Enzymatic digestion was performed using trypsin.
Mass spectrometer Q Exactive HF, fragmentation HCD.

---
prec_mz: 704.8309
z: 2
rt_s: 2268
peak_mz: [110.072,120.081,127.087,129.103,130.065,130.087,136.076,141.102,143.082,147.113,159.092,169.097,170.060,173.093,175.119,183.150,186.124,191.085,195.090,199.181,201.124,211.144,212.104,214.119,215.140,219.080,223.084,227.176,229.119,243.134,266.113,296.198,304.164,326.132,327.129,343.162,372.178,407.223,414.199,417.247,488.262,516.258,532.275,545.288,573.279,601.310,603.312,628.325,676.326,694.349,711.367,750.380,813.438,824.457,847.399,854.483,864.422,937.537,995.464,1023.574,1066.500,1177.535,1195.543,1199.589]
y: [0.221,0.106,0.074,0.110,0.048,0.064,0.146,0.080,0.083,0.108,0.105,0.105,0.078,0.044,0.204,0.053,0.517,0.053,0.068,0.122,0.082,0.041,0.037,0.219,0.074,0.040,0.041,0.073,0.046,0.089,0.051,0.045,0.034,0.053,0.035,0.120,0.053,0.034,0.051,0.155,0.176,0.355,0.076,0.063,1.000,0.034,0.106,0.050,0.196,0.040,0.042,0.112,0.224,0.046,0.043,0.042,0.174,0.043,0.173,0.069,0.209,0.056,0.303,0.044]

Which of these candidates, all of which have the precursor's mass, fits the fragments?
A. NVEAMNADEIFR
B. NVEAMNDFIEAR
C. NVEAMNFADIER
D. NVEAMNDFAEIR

C, namely NVEAMNFADIER. Per candidate, the matched b and y ions number 9 for A, 9 for B, 13 for C and 10 for D.

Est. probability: 99%
Matched peaks: {"120.081": "imm(F)", "175.119": "y1", "186.124": "a2", "214.119": "b2", "304.164": "y2", "326.132": "b3-NH3", "343.162": "b3", "414.199": "b4", "417.247": "y3", "532.275": "y4", "603.312": "y5", "750.380": "y6", "847.399": "y7-NH3", "864.422": "y7", "995.464": "y8", "1066.500": "y9", "1177.535": "y10-H2O", "1195.543": "y10"}